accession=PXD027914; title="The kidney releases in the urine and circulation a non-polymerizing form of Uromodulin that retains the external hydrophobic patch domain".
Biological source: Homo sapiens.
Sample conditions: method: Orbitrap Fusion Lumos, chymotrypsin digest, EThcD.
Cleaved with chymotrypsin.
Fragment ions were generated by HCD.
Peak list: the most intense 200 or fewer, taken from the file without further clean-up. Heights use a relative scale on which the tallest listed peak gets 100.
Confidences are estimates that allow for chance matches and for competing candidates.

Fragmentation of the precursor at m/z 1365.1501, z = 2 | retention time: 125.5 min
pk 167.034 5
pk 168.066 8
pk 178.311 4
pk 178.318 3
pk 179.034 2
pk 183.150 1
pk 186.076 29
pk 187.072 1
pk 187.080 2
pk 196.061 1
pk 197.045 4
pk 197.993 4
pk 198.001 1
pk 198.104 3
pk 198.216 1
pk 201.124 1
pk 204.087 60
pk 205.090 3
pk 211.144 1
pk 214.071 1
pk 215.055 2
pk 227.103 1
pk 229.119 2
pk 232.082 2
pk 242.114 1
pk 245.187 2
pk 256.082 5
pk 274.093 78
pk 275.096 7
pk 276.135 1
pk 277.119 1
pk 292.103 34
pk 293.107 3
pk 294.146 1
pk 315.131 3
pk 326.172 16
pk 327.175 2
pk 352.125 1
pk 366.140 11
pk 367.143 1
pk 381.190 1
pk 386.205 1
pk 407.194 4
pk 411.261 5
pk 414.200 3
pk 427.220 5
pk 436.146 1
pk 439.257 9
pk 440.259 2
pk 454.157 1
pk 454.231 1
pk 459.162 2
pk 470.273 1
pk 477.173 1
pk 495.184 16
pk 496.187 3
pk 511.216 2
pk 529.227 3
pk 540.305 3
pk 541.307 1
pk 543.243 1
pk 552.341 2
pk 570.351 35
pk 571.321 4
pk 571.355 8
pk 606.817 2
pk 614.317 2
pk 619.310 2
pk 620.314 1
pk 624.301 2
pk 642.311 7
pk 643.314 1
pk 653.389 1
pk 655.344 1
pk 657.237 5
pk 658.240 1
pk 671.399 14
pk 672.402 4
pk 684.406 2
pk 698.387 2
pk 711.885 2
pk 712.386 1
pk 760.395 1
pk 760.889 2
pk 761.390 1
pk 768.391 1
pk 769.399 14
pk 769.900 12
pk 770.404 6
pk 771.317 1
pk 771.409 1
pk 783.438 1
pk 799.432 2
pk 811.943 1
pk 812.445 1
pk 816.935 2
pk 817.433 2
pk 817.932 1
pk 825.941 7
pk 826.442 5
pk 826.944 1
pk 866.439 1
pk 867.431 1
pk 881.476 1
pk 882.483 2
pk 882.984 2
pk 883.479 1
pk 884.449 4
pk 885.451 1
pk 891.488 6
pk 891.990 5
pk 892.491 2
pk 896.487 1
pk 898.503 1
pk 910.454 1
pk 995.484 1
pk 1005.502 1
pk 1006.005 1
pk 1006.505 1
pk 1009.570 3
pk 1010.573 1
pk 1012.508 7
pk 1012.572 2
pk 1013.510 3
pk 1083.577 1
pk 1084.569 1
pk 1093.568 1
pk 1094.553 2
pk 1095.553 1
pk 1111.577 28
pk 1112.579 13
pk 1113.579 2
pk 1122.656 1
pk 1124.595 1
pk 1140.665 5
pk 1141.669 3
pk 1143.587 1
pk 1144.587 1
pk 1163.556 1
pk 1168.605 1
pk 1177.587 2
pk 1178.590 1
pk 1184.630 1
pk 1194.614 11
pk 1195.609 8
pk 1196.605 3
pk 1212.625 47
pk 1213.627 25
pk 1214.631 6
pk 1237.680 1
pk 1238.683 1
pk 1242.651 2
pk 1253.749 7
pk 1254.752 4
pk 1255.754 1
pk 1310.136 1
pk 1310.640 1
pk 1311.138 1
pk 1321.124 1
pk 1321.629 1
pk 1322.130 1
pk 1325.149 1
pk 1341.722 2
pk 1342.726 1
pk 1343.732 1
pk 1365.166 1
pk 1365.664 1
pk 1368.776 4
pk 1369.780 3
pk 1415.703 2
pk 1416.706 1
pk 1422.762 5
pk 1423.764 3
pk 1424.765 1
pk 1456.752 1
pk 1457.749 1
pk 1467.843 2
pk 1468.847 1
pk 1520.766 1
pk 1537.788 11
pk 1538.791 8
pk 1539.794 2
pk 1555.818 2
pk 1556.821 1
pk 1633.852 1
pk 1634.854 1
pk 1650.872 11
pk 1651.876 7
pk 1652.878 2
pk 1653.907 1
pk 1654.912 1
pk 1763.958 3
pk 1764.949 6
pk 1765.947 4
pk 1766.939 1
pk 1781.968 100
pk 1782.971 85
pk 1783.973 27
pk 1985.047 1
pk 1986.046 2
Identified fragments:
ox HexNAc-2H2O 168.07
internal PL-28 183.15
ox HexNAc-H2O 186.08
internal GE 187.07
ox HexNAc-H2O 13C 187.08
internal VT 201.12
ox HexNAc 204.09
ox HexNAc 13C 205.09
internal PL 211.14
internal EV 229.12
y2 245.19
ox NeuAc-H2O 274.09
ox NeuAc-H2O 13C 275.10
ox NeuAc 292.10
ox NeuAc 13C 293.11
b4 315.13
internal PLD 326.17
internal PLD 13C 327.18
ox HexHexNAc 366.14
ox HexHexNAc 13C 367.14
a5 386.21
internal VTPL 411.26
b5 414.20
internal TPLD 427.22
internal PLDI 439.26
internal PLDI 13C 440.26
internal KNQV 470.27
b6-18 511.22
b6 529.23
y5-18 552.34
y5 570.35
y5 13C 571.36
b12^2 606.82
a7 614.32
b7-18 624.30
b7 642.31
b7 13C 643.31
b13^2 655.34
ox HexHexNAcNeuAc 657.24
ox HexHexNAcNeuAc 13C 658.24
y6 671.40
y6 13C 672.40
b14^2 711.89
b14^2 13C 712.39
b15-18^2 760.40
b15-17^2 760.89
b15-17^2 13C 761.39
b15^2 769.40
b15^2 13C 769.90
b15^2 13C2 770.40
b16-18^2 816.94
b16-17^2 817.43
b16-17^2 13C 817.93
b16^2 825.94
b16^2 13C 826.44
b16^2 13C2 826.94
b9 884.45
b9 13C 885.45
Y0^2 891.49
Y0^2 13C 891.99
Y0^2 13C2 892.49
b10 1012.51
y9 1012.57
b10 13C 1013.51
a11 1083.58
b11-17 1094.55
b11-17 13C 1095.55
b11 1111.58
b11 13C 1112.58
b11 13C2 1113.58
y10 1140.67
y10 13C 1141.67
a12 1184.63
b12-18 1194.61
b12-18 13C 1195.61
b12-18 13C2 1196.61
b12 1212.63
b12 13C 1213.63
b12 13C2 1214.63
y11 1253.75
y11 13C 1254.75
y11 13C2 1255.75
y12 1368.78
y12 13C 1369.78
b14 1422.76
b14 13C 1423.76
b14 13C2 1424.77
y13 1467.84
y13 13C 1468.85
b15 1537.79
b15 13C 1538.79
b15 13C2 1539.79
b16-17 1633.85
b16-17 13C 1634.85
b16 1650.87
b16 13C 1651.88
b16 13C2 1652.88
Y0 1781.97
Y0 13C 1782.97
Y0 13C2 1783.97
Candidate peptides:
* AGGEVDLKNQVT(O-HexNAc1Hex1NeuAc2)PLDIL: 0.90
PTMs: O-linked sugar of composition HexNAc1Hex1NeuAc2 on T12 | Elemental formula: C114H189N23O53 | Calculated mass: 2728.2801 Da | Precursor error: +2.0 ppm | Explained intensity: 84% | Backbone bonds with an ion: 13 of 16 | Species: Homo sapiens | Precursor neutral mass: 2728.286 Da | Order taken from the database: A1-E4